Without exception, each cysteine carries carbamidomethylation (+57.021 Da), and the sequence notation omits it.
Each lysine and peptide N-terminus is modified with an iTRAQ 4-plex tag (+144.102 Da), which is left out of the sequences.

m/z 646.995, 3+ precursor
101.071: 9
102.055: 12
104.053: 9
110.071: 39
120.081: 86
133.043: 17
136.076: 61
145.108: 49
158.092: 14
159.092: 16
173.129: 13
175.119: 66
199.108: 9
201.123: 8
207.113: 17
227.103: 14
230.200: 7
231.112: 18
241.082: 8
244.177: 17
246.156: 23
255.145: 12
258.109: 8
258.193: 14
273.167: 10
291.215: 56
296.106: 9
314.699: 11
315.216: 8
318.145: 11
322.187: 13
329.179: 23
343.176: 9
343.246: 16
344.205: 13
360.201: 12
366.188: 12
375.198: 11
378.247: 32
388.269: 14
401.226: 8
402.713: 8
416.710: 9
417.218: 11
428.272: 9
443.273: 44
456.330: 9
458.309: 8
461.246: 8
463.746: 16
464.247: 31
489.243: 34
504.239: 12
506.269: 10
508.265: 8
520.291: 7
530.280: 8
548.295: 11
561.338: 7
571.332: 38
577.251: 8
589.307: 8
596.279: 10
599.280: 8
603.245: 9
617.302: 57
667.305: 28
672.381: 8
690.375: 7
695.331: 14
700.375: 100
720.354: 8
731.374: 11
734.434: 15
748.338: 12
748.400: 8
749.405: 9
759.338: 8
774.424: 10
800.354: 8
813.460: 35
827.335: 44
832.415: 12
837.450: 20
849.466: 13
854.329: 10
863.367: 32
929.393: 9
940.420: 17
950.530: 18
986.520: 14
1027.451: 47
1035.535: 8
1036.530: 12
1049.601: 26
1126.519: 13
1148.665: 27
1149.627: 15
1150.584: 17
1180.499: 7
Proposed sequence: QAVQELVSLCYEEAR (confidence 99%)
PTMs: only the fixed ones; Share of listed intensity explained: 36%; Backbone bonds with an ion: 14 of 14; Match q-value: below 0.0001; From protein: Alpha-N-acetylglucosaminidase (Naglu, O88325); Position in protein: 564-578; Observed mass: 1937.963 Da; Residues whose order the peaks leave open: none
Ions assigned:
- 175.119: y1
- 246.156: y2
- 375.198: y3
- 504.239: y4
- 667.305: y5
- 827.335: y6
- 940.420: y7
- 1027.451: y8
- 1126.519: y9
- 273.167: b1
- 344.205: b2
- 443.273: b3
- 571.332: b4
- 700.375: b5
- 813.460: b6
- 158.092: y1-NH3
- 672.381: a5
- 101.071: imm(Q)
- 102.055: imm(E)
- 133.043: imm(C(cam))
- 136.076: imm(Y)
- 145.108: whole tag

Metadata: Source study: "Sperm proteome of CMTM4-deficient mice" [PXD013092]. The sample originates from Mus musculus. Conditions of this sample: material: sperm; itraq mix: Cmtm4 knockout and wild type. Proteolysis was carried out with trypsin. Instrument: Q Exactive.